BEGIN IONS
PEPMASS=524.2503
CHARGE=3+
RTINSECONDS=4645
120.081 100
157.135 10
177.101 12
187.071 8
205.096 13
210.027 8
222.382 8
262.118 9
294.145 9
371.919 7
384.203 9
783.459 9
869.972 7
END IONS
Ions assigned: 120.081 -> Imm-F, 177.101 -> a2, 187.071 -> int GE, 205.096 -> b2, 262.118 -> int GFG, 294.145 -> y2, 384.203 -> int FVH
Proposed peptide: FGFGEGEGLFVHM(+15.99)K [0.60]
Neutral mass: 1569.729 Da

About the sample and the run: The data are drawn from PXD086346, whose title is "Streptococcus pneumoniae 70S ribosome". Sample from Streptococcus pneumoniae TIGR4. Sample conditions: strain: TIGR4; material: purified 70S ribosome; extract: in-gel trypsin digest, three gel slices. Protein digestion was performed with trypsin. The mass spectrometer used for acquisition was Q Exactive HF.